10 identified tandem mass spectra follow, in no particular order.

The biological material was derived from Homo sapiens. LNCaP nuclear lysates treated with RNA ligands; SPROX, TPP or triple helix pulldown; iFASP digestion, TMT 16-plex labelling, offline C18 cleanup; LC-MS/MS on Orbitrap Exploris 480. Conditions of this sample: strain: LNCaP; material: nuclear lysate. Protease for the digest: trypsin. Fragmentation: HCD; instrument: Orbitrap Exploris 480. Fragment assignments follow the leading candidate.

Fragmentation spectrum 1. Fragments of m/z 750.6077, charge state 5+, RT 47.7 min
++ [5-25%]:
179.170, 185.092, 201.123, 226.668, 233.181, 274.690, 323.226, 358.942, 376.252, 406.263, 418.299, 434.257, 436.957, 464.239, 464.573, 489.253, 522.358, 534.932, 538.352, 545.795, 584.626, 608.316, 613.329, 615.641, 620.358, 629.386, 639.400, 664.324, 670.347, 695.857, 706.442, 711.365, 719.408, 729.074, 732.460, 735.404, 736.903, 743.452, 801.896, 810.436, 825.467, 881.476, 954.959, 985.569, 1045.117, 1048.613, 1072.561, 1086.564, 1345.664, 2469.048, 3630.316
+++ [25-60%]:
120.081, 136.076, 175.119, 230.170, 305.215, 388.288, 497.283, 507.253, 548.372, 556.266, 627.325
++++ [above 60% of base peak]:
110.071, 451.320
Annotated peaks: 451.320 [y1], 538.352 [y2], 639.400 [y3], 825.467 [y5], 629.386 [y6^2+], 985.569 [y13^2+], 406.263 [b1], 489.253 [b6^2+], 545.795 [b7^2+], 627.325 [b8^2+], 695.857 [b9^2+], 464.239 [b9^3+], 507.253 [b10^3+], 556.266 [b11^3+], 954.959 [b13^2+], 732.460 [int. LK(tmtpro)DA], 110.071 [Imm-H], 136.076 [Imm-Y], 305.215 [cleaved tag], 464.573 [b9^3+ isotope]
Assignment: (tmtpro)-TREGNDLYHEM(ox)IESGVINLK(tmtpro)DATSK(tmtpro) (very strong)
Modifications: a TMTpro tag on the N-terminus, oxidation on M11, a TMTpro tag on K20 and a TMTpro tag on K25 | Matched intensity: 44% | Bonds covered: 14 of 24 | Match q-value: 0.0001

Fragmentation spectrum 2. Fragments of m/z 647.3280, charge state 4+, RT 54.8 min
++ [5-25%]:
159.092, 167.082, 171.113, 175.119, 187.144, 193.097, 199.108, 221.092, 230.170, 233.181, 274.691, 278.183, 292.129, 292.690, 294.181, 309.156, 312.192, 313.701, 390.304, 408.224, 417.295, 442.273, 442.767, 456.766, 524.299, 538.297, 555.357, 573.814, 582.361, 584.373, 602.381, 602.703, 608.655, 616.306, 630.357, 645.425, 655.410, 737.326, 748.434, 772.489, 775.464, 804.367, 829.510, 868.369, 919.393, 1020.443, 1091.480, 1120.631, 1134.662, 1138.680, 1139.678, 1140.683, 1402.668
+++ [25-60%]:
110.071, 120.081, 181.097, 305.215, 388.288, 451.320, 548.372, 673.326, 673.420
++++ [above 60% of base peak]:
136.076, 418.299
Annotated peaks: 175.119 [y1], 737.326 [y6], 868.369 [y7], 418.299 [b1], 602.381 [b3], 673.420 [b4], 772.489 [b5], 829.510 [b6], 1120.631 [b8], 616.306 [y5-CH4SO], 673.326 [y6-CH4SO], 804.367 [y7-CH4SO], 919.393 [y8-CH4SO], 1020.443 [y9-CH4SO], 1091.480 [y10-CH4SO], 1402.668 [y13-CH4SO], 584.373 [b3-H2O], 655.410 [b4-H2O], 390.304 [a1], 645.425 [a4], 294.181 [int. PTL-H2O], 312.192 [int. PTL], 136.076 [Imm-Y], 305.215 [cleaved tag]
Assignment: (tmtpro)-IPSAVGYQPTLATDMGTM(ox)QER (strong)
Modifications: a TMTpro tag on the N-terminus and oxidation on M18 | Matched intensity: 47% | Bonds covered: 9 of 20 | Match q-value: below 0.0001

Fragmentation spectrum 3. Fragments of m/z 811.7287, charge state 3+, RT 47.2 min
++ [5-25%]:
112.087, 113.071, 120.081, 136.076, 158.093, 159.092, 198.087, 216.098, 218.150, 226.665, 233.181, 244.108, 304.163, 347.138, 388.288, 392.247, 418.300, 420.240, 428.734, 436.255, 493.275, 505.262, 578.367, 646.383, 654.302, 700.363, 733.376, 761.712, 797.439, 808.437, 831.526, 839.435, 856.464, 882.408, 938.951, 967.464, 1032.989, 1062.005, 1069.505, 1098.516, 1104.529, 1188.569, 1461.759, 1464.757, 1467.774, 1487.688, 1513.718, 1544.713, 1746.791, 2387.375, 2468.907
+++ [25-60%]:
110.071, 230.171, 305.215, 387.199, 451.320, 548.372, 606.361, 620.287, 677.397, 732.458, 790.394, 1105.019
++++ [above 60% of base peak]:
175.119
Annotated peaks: 175.119 [y1], 304.163 [y2], 436.255 [b1], 493.275 [b2], 606.361 [b3], 677.397 [b4], 808.437 [b5], 1513.718 [b14], 158.093 [y1-NH3], 387.199 [y3-CH4SO], 700.363 [y6-CH4SO], 856.464 [y7-CH4SO], 578.367 [a3], 790.394 [p-CH4SO^3+], 198.087 [int. GAS-H2O], 216.098 [int. GAS], 112.087 [Imm-R-NH3], 120.081 [Imm-F], 305.215 [cleaved tag]
Assignment: (tmtpro)-MGLAMGGGGGASFDRAIEM(ox)ER (strong)
Modifications: a TMTpro tag on the N-terminus and oxidation on M19 | Matched intensity: 39% | Bonds covered: 8 of 20 | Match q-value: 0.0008

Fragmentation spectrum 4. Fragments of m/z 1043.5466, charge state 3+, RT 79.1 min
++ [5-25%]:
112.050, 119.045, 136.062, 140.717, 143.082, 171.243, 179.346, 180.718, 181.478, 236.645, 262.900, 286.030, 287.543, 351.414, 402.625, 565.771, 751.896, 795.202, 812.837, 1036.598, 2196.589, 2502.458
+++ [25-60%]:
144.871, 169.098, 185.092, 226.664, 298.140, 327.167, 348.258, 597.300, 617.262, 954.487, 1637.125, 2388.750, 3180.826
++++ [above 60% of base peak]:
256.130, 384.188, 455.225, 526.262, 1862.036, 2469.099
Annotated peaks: 1862.036 [y14], 185.092 [b2], 256.130 [b3], 327.167 [b4], 384.188 [b5], 455.225 [b6], 526.262 [b7], 597.300 [b8], 298.140 [int. EAP]
Assignment: (ac)-AAAAGAAAAAAAEGEAPAEMGALLLEK(tmtpro)ETR (strong)
Modifications: acetylation on the N-terminus and a TMTpro tag on K27 | Matched intensity: 40% | Bonds covered: 8 of 29 | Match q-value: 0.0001

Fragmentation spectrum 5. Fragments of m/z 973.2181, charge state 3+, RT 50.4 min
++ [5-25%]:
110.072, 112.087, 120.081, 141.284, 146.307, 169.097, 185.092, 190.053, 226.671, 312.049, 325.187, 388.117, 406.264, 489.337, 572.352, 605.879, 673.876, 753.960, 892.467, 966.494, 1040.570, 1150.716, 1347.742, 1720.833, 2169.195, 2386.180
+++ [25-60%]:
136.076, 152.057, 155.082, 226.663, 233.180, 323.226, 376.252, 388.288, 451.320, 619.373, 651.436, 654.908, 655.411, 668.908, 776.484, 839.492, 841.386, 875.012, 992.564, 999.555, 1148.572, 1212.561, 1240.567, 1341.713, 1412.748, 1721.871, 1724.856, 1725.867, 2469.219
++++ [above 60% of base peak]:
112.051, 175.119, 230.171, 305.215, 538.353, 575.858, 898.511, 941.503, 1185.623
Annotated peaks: 451.320 [y1], 538.353 [y2], 651.436 [y3], 376.252 [b1], 489.337 [b2], 1150.716 [b5], 575.858 [b5^2+], 619.373 [b6^2+], 668.908 [b7^2+], 753.960 [b9^2+], 839.492 [b12^2+], 875.012 [b13^2+], 992.564 [y6-CH4SO], 1347.742 [y11-CH4SO], 305.215 [cleaved tag]
Assignment: (tmtpro)-AIK(tmtpro)NDSVVAGGGAIEM(ox)ELSK(tmtpro) (very strong)
Modifications: a TMTpro tag on the N-terminus, a TMTpro tag on K3, oxidation on M16 and a TMTpro tag on K20 | Matched intensity: 27% | Bonds covered: 11 of 19 | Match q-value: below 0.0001

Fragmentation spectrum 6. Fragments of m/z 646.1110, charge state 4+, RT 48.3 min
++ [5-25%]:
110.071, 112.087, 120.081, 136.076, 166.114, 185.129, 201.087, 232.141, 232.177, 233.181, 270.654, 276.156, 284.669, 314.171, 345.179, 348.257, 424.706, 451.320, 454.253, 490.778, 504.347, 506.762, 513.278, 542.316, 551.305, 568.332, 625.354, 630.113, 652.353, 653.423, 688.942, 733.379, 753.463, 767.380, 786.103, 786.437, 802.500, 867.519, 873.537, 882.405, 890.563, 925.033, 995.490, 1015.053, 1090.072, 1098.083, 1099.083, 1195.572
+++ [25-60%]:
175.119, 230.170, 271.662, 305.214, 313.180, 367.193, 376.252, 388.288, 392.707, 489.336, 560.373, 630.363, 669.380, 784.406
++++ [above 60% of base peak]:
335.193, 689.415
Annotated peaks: 175.119 [y1], 232.141 [y2], 733.379 [y6], 367.193 [y6^2+], 424.706 [y7^2+], 376.252 [b1], 489.336 [b2], 560.373 [b3], 689.415 [b4], 802.500 [b5], 873.537 [b6], 653.423 [b7^2+], 688.942 [b8^2+], 753.463 [b9^2+], 867.519 [b11^2+], 925.033 [b12^2+], 568.332 [y5-CH4SO], 669.380 [y6-CH4SO], 335.193 [y6-CH4SO^2+], 784.406 [y7-CH4SO], 392.707 [y7-CH4SO^2+], 348.257 [a1], 630.113 [p-CH4SO^4+], 314.171 [int. LAE], 112.087 [Imm-R-NH3], 305.214 [cleaved tag], 630.363 [p-CH4SO^4+ isotope]
Assignment: (tmtpro)-ALAEIAK(tmtpro)AELDDTPM(ox)RGR (very strong)
Modifications: a TMTpro tag on the N-terminus, a TMTpro tag on K7 and oxidation on M15 | Matched intensity: 59% | Bonds covered: 13 of 17 | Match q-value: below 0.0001

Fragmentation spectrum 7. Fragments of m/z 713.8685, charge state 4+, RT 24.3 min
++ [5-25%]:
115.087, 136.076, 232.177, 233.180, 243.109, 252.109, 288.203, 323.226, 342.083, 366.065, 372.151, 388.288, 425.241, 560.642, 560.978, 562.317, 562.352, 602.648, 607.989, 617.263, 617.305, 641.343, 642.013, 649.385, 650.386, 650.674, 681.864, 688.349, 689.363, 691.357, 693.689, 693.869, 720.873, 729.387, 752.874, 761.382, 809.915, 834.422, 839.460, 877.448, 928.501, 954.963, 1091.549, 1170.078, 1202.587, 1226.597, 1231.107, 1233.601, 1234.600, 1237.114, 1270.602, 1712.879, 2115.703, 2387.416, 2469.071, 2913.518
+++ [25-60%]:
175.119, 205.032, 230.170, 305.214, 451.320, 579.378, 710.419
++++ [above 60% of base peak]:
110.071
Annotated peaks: 451.320 [y1], 579.378 [y2], 710.419 [y3], 839.460 [y4], 562.317 [b2], 691.357 [b3], 761.382 [b9^2+], 562.352 [y2-NH3], 688.349 [b8-NH3^2+], 752.874 [b9-NH3^2+], 877.448 [b11-H2O^2+], 372.151 [int. NQE], 110.071 [Imm-H], 305.214 [cleaved tag]
Assignment: (tmtpro)-QEELRRM(ox)EELHNQEMQK(tmtpro) (strong)
Modifications: a TMTpro tag on the N-terminus, oxidation on M7 and a TMTpro tag on K17 | Matched intensity: 38% | Bonds covered: 7 of 16 | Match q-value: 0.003

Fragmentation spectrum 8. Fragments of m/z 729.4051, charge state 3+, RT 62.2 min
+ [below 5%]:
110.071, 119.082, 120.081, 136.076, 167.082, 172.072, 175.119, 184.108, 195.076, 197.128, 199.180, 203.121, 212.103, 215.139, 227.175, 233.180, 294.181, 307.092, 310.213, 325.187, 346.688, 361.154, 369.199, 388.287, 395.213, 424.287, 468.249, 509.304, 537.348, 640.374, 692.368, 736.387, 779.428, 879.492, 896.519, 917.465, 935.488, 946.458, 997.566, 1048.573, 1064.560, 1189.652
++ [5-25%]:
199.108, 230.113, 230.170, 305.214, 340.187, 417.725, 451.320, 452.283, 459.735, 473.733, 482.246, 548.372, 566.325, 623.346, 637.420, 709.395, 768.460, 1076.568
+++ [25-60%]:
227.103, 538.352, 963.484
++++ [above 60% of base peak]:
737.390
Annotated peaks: 451.320 [y1], 538.352 [y2], 637.420 [y3], 768.460 [y4], 896.519 [y5], 997.566 [y6], 452.283 [b1], 509.304 [b2], 566.325 [b3], 623.346 [b4], 737.390 [b5], 963.484 [b7], 1076.568 [b8], 1189.652 [b9], 879.492 [y5-NH3], 946.458 [b7-NH3], 424.287 [a1], 709.395 [a5], 935.488 [a7], 1048.573 [a8], 172.072 [int. GN], 184.108 [int. NP-CO], 197.128 [int. LT-H2O], 199.108 [int. PE-CO], 199.180 [int. LL-CO], 212.103 [int. NP], 215.139 [int. LT], 227.103 [int. PE], 227.175 [int. LL], 230.113 [int. TQ], 340.187 [int. PEL], 361.154 [int. TQM], 120.081 [Imm-F], 305.214 [cleaved tag]
Assignment: (tmtpro)-FGGGNPELLTQMVSK(tmtpro) (very strong)
Modifications: a TMTpro tag on the N-terminus and a TMTpro tag on K15 | Matched intensity: 77% | Bonds covered: 13 of 14 | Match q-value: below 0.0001

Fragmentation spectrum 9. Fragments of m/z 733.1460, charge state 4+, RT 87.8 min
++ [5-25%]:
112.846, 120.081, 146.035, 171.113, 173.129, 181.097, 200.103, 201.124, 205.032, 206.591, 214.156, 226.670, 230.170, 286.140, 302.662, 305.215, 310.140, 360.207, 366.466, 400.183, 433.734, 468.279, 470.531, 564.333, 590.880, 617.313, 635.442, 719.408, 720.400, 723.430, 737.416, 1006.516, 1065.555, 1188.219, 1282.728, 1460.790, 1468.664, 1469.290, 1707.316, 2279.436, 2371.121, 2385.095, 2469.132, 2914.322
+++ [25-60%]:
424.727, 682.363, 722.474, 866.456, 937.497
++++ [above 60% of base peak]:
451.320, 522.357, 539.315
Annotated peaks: 451.320 [y1], 522.357 [y2], 635.442 [y3], 722.474 [y4], 468.279 [b1], 539.315 [b2], 737.416 [b4], 866.456 [b5], 937.497 [b6], 1065.555 [b7], 719.408 [b4-H2O], 171.113 [int. AV], 173.129 [int. SL-CO], 200.103 [int. AQ], 201.124 [int. SL], 286.140 [int. AVD], 400.183 [int. NAVD], 305.215 [cleaved tag]
Assignment: (tmtpro)-YAPTEAQLNAVDALIDSMSLAK(tmtpro) (strong)
Modifications: a TMTpro tag on the N-terminus and a TMTpro tag on K22 | Matched intensity: 55% | Bonds covered: 10 of 21 | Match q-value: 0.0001

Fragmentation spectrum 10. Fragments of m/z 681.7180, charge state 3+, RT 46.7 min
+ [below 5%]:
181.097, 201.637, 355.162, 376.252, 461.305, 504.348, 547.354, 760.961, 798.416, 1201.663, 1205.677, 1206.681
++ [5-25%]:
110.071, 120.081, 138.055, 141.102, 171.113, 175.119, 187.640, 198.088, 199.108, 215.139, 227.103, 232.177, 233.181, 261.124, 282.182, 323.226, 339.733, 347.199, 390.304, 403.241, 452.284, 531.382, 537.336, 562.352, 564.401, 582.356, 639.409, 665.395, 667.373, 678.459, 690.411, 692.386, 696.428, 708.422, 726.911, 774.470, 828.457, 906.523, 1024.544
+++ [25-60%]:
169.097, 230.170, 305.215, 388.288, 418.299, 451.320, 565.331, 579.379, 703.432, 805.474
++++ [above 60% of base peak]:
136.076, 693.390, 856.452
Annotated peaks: 451.320 [y1], 579.379 [y2], 708.422 [y3], 805.474 [y4], 403.241 [y4^2+], 906.523 [y5], 565.331 [b2], 693.390 [b3], 856.452 [b4], 1024.544 [b6], 562.352 [y2-NH3], 690.411 [y3-H2O], 667.373 [y9-NH3^2+], 537.336 [a2], 665.395 [a3], 828.457 [a4], 141.102 [int. PA-CO], 169.097 [int. PA], 171.113 [int. TP-CO], 181.097 [int. TP-H2O], 199.108 [int. TP], 215.139 [int. LT], 227.103 [int. PE], 261.124 [int. YP], 282.182 [int. PAL], 355.162 [int. PEQ], 136.076 [Imm-Y], 305.215 [cleaved tag]
Assignment: (tmtpro)-PYQYPALTPEQK(tmtpro) (very strong)
Modifications: a TMTpro tag on the N-terminus and a TMTpro tag on K12 | Matched intensity: 67% | Bonds covered: 9 of 11 | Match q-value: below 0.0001